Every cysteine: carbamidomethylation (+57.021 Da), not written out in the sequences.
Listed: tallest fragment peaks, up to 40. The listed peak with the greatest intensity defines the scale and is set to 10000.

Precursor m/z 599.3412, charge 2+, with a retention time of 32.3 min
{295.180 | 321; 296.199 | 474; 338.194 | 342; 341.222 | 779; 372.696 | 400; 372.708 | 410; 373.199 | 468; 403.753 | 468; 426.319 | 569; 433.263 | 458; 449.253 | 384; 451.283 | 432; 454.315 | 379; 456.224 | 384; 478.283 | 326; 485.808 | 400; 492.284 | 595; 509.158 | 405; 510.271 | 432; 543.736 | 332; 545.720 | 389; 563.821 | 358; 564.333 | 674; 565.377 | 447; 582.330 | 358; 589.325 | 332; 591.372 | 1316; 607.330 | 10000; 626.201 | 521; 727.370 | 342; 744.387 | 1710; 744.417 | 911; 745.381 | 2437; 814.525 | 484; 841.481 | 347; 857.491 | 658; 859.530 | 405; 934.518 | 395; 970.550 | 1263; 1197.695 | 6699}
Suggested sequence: AGVLLHPTSFR (0.99)
PTMs: none
Chemical formula: C55H88N16O14
Theoretical neutral mass: 1196.6666 Da
Error: +1.0 ppm
Explained intensity: 46%
Cleavages seen: 6 of 10
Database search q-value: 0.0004
Measured neutral mass: 1196.668 Da
Order not shown by the fragments: G2-V3, T8-R11
Fragment matches: 341.222 b4+, 372.696 y6++, 449.253 int LHPT, 454.315 b5+, 510.271 y4+, 563.821 y10++, 589.325 y5-H2O+, 591.372 b6+, 607.330 y5+, 727.370 y6-NH3+, 744.387 y6+, 970.550 y8+

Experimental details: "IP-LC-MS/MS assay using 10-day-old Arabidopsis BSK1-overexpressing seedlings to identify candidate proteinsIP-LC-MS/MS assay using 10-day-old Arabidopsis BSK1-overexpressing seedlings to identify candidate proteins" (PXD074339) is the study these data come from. organism=Arabidopsis thaliana. Seedling proteins extracted in sucrose/Tris buffer, anti-GFP magnetic bead immunoprecipitation, DTT reduction, iodoacetamide alkylation, trypsin digestion; Easy-nLC 1200 coupled to timsTOF Pro LC-MS/MS. Sample conditions: material: seedlings; time: 10 days; extract: anti-GFP immunoprecipitation. The digestion used trypsin. Instrument = timsTOF Pro; fragmentation = CID.